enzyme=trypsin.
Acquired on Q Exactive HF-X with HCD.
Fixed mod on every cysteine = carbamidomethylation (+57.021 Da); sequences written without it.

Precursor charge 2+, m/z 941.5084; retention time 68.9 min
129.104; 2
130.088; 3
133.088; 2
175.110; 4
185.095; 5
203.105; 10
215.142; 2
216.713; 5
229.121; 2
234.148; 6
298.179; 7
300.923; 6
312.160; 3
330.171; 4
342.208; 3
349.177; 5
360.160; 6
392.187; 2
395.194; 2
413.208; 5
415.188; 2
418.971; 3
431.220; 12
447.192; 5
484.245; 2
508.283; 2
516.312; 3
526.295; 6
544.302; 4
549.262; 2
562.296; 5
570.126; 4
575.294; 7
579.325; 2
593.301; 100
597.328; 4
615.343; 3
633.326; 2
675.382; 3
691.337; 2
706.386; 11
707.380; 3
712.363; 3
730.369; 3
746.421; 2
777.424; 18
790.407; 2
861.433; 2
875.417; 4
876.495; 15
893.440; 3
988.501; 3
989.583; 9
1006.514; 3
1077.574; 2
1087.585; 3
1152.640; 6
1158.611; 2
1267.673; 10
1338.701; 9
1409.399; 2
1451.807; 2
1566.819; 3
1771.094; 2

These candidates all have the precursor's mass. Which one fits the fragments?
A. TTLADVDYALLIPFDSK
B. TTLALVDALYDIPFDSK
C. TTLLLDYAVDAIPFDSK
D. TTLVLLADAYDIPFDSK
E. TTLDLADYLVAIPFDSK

E; TTLDLADYLVAIPFDSK. Matched fragment ions of the b and y series: 6 for A, 6 for B, 7 for C, 6 for D and 19 for E.

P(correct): 0.99
What each peak is:
y1-H2O 129.10
y1-NH3 130.09
a2 175.11
b2-H2O 185.10
b2 203.11
internal TL 215.14
internal LD 229.12
y2 234.15
b3-H2O 298.18
internal TLD-H2O 312.16
internal TLD 330.17
internal LDL 342.21
y3 349.18
internal PFD 360.16
internal DYL 392.19
b4-H2O 413.21
internal DLAD 415.19
b4 431.22
internal PFDS 447.19
a5 516.31
b5-H2O 526.30
b5 544.30
y5-H2O 575.29
y5 593.30
b6-H2O 597.33
b6 615.34
y6 706.39
b7-H2O 712.36
b7 730.37
y7 777.42
b8-H2O 875.42
y8 876.50
b8 893.44
b9-H2O 988.50
y9 989.58
b9 1006.51
b10-H2O 1087.59
y10 1152.64
b11-H2O 1158.61
y11 1267.67
y12 1338.70
y13 1451.81
y14 1566.82